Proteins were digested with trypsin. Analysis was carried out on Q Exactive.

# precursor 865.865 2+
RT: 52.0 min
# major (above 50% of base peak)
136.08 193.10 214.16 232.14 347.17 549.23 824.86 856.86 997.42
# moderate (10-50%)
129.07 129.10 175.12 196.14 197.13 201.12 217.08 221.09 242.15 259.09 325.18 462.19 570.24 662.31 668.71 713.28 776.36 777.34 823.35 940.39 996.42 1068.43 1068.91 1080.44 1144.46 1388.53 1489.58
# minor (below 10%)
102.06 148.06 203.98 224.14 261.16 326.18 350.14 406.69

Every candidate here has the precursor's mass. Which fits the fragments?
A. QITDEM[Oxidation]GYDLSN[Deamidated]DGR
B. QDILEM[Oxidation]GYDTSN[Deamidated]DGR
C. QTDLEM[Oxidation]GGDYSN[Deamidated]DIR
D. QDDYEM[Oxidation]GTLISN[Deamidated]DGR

Answer: A
Count of matched b and y ions: 13 for A, 5 for B, 4 for C and 6 for D.

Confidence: 99%
Interpreted peaks: {"193.10": "internal GY-CO", "214.16": "a2", "232.14": "y2", "856.86": "p-H2O^2+", "549.23": "y5", "347.17": "y3", "997.42": "y9", "136.08": "immonium Y", "777.34": "y7", "662.31": "y6", "221.09": "internal GY", "1144.46": "y10", "1489.58": "y13", "175.12": "y1", "242.15": "b2", "462.19": "y4", "940.39": "y8", "217.08": "internal TD", "1388.53": "y12", "325.18": "b3-H2O", "570.24": "b5-NH3", "201.12": "internal LS", "102.06": "immonium E", "326.18": "b3-NH3", "224.14": "b2-H2O"}